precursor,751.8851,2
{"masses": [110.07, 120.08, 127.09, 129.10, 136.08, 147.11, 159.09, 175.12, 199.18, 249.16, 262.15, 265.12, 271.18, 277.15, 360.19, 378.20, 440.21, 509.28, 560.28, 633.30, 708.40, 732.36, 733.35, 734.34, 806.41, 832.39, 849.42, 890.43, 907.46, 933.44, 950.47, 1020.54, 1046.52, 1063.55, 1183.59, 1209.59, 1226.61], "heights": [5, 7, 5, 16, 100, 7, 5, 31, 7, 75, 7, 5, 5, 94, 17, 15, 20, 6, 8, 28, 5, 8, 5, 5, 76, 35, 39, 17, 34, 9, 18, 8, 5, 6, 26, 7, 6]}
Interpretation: YLYLTPQDYK[Carbamyl]R
Reliability: highly likely, 90%
Mods: carbamylation on K10 | Calculated monoisotopic mass: 1501.7565 Da | Error: -0.6 ppm | Explained intensity: 63% | Cleavages seen: 6 of 10 | Protein: Acetyl-CoA carboxylase 1 (ACACA, Q13085) | Location: 1750-1760 | Residues whose order the peaks leave open: Y1-L2, P6-D8, Y9-K10
Explained peaks: Y immonium at 136.08 | b2 at 277.15 | a2 at 249.16 | y6 at 849.42 | y6-NH3 at 832.39 | y1 at 175.12 | b3 at 440.21 | y7 at 950.47 | YLT-H2O internal at 360.19 | YLT internal at 378.20 | y7-NH3 at 933.44 | y9-NH3 at 1209.59 | y3 at 509.28 | y8 at 1063.55 | y9 at 1226.61 | y8-NH3 at 1046.52

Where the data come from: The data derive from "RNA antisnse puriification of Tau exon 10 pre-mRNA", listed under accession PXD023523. The sample was taken from Homo sapiens. Sample conditions: strain: SH-SY5Y; material: cells; genotype: stably expressing Tau minigene; treatment: Tau minigene pre-mRNA probe pull-down; extract: RNA antisense purification after UV crosslinking. The sample was digested using trypsin. Mass spectrometer: Q Exactive HF. Fragmentation method: HCD.